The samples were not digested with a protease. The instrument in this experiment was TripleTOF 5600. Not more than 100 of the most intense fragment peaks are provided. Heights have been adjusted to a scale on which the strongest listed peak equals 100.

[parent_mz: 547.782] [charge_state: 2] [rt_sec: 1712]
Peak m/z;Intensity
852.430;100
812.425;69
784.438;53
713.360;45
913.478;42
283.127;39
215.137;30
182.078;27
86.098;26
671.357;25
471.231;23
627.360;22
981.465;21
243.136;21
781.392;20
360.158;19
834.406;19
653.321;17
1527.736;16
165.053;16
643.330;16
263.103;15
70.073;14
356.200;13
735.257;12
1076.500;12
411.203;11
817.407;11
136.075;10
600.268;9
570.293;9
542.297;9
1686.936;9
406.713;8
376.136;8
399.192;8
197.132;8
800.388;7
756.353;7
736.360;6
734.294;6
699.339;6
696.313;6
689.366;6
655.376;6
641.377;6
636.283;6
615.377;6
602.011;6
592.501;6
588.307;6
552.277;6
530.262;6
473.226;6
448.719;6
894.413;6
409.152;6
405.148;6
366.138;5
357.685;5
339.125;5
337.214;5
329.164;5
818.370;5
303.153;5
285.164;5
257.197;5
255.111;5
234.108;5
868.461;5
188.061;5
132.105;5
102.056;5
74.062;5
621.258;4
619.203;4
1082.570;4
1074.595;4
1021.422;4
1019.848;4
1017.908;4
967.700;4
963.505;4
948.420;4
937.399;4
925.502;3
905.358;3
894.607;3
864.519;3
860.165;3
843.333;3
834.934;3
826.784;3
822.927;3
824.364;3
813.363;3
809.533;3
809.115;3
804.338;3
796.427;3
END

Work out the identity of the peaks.
ion	m/z
y_1	182.078
y_2	283.127
y_5	653.321
y_6	781.392
y_7	852.430
y_8	981.465
b_2	243.136
b_6	713.360
b_7	812.425
b_7²⁺	406.713
b_8	913.478
y_7-H2O	834.406
b_8-NH3²⁺	448.719
a_2	215.137
a_7	784.438
int(AQRD)	471.231
immonium L/I	86.098
immonium E	102.056
immonium Y	136.075

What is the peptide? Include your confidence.
LEAQRDVTY, probability 99%

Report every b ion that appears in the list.
b2, b6, b7 and b8.

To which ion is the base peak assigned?
At m/z 852.430 the ion is y_7, which denotes the last 7 residues (AQRDVTY), charge 1+.

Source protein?
Ras-related protein Rab-14 (RAB14, P61106), residues 128 to 136.

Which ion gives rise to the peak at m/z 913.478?
m/z 913.478 is b_8: the first 8 residues (LEAQRDVT), charge 1+.